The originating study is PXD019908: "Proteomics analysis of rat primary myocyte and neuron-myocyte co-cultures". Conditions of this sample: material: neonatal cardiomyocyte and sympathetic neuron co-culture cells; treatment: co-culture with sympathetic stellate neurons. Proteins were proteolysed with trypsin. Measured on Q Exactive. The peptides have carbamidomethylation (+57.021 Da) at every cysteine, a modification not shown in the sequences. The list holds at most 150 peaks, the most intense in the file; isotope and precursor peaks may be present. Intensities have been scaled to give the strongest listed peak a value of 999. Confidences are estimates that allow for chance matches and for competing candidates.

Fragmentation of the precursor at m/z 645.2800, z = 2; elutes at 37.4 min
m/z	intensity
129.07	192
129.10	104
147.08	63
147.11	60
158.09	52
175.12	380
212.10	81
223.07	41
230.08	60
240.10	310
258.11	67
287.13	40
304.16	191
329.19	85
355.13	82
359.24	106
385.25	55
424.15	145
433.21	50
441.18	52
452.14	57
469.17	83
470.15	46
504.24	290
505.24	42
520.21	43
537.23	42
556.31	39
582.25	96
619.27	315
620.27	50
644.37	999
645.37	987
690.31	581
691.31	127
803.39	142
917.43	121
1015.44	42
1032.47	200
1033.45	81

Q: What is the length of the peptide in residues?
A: 11 residues long.

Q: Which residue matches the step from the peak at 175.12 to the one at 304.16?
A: Gap: 129.04 | Match: glutamate (E) | Residue mass: 129.04

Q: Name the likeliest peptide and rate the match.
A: EQDNLADAEER
Chance of being right: 99%
Runners-up: n/a

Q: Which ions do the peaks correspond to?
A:
158.09  y1-NH3+
175.12  y1+
230.08  internal DN
240.10  b2-H2O+
258.11  b2+
287.13  y2-NH3+
304.16  y2+
355.13  b3-H2O+
433.21  y3+
469.17  b4-H2O+
470.15  b4-NH3+
504.24  y4+
505.24  y4+ iso1
582.25  b5-H2O+
619.27  y5+
690.31  y6+
691.31  y6+ iso1
803.39  y7+
917.43  y8+
1015.44  y9-NH3+
1032.47  y9+

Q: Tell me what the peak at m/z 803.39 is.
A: Peak m/z 803.39 -> y7+: the last 7 residues (LADAEER), charge 1+.

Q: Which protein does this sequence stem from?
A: Myosin-6 (Myh6, P02563), residues 895 to 905; number of other genes with the same peptide: 5.

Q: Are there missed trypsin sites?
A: None.